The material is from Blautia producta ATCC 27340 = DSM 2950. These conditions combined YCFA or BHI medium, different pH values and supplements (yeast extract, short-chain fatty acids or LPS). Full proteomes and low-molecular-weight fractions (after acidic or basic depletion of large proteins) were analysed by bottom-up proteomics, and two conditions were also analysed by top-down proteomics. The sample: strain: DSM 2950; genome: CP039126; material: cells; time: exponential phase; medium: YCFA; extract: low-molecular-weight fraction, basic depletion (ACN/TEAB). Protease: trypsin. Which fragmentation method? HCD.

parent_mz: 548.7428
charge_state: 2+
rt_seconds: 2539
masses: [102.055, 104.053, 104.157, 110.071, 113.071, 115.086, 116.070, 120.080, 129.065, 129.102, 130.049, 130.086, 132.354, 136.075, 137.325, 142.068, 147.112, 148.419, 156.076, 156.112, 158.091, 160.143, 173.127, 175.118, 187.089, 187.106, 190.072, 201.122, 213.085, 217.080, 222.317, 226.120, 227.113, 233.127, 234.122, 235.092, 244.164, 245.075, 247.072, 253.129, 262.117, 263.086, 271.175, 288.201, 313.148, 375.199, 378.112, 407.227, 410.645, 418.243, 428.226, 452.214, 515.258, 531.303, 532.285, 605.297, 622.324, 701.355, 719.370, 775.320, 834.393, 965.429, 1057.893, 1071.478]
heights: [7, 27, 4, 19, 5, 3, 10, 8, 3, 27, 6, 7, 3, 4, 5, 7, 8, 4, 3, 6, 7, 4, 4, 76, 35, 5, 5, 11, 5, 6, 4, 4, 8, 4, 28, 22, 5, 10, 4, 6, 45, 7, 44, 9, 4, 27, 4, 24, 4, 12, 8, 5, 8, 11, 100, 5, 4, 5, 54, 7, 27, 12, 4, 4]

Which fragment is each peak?
ion	m/z
y1	147.112
y3	407.227
y5	622.324
y6	719.370
y7	834.393
y8	965.429
b2	263.086
b3	378.112
y1-H2O	129.102
y1-NH3	130.086
y5-NH3	605.297
y6-H2O	701.355
b2-H2O	245.075
a2	235.092
internal PNT	313.148
imm M	104.053
imm Y	136.075

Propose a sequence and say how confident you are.
MMDPNTPYK
Confidence: 0.99
Not ruled out: none found

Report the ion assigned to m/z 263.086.
At m/z 263.086 the ion is b2, which denotes the first 2 residues (MM), charge 1+.